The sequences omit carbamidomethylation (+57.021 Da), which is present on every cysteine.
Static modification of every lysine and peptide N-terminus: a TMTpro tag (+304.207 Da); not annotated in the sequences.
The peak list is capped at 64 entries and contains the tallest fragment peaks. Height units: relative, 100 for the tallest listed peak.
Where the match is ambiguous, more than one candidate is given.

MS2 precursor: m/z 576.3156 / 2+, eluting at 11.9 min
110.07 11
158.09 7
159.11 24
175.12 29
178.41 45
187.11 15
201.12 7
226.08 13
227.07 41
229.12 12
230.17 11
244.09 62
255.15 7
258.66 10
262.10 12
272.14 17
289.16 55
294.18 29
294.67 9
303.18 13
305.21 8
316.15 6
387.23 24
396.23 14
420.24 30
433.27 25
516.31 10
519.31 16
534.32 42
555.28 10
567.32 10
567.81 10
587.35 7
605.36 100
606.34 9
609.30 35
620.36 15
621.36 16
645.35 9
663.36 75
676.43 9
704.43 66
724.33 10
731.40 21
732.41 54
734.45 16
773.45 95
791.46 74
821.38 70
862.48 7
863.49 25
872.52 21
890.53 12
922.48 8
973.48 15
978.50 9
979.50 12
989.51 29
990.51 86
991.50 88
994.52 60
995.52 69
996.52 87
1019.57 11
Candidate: QTAVSVEN (99%)
PTMs: only the fixed ones
Calculated mass: 1150.6155 Da
Precursor error: +1.0 ppm
Protein match: Protein PRRC1 (PRRC1, Q96M27)
Protein positions: 326-333
Organism: Homo sapiens
Residues whose order the peaks leave open: none
Matched peaks:
- y2-H2O, 244.09
- y2, 262.10
- cleaved tag, 305.21
- SVE internal, 316.15
- b1, 433.27
- b2-H2O, 516.31
- b2, 534.32
- b3-H2O, 587.35
- b3, 605.36
- a4, 676.43
- b4, 704.43
- b5-H2O, 773.45
- b5, 791.46
- b6-H2O, 872.52
- b6, 890.53
- b7, 1019.57

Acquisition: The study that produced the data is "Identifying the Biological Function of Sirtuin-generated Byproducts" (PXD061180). The sample derives from Homo sapiens. Conditions of this sample: strain: HCT116; material: cell lysate; extract: soluble fraction after 48-58 °C heat gradient; multiplexed treatments: water control, O-acetyl-ADP-ribose, ADP-ribose, nicotinamide, NAD, AMP (1 mM each). The enzyme used for digestion was trypsin. Instrument and fragmentation method: Orbitrap Fusion Lumos, HCD.